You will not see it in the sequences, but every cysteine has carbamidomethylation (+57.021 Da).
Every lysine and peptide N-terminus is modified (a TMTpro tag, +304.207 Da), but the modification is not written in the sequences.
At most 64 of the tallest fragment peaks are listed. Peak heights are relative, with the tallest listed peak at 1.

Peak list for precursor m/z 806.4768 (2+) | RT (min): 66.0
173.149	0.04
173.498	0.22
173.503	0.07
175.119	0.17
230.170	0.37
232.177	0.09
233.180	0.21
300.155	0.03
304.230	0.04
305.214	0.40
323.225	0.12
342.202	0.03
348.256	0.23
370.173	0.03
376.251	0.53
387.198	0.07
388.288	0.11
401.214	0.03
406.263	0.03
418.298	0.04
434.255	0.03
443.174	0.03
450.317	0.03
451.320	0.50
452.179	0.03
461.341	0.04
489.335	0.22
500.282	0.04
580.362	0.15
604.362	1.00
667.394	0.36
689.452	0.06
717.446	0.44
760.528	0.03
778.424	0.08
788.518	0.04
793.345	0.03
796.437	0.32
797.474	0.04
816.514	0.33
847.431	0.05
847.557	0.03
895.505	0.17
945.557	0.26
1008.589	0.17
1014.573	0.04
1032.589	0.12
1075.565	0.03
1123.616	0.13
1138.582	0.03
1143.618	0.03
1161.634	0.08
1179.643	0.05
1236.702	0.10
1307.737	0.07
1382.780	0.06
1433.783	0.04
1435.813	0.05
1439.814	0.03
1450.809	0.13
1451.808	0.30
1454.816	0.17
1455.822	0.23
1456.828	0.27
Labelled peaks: 451.320: y1 | 580.362: y2 | 667.394: y3 | 796.437: y4 | 895.505: y5 | 1008.589: y6 | 1123.616: y7 | 1236.702: y8 | 376.251: b1 | 489.335: b2 | 604.362: b3 | 717.446: b4 | 816.514: b5 | 945.557: b6 | 1032.589: b7 | 1161.634: b8 | 778.424: y4-H2O | 1014.573: b7-H2O | 1143.618: b8-H2O | 348.256: a1 | 461.341: a2 | 689.452: a4 | 788.518: a5 | 797.474: precursor-H2O²⁺ | 342.202: internal-LDI | 305.214: intact tag
Likeliest peptide: ALDIVESEK
Posterior probability: 0.99
Other candidates: none
Modified residues: only the fixed ones | Error: +0.9 ppm | Matched intensity: 63% | Backbone bonds with an ion: 8 of 8 | Precursor neutral mass: 1610.939 Da | Stretches of unproven order: none

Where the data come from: Organism(s): Rattus norvegicus. Experimental condition: material: whole brain. Digestion of the proteins employed trypsin. Acquired on Orbitrap Fusion with HCD.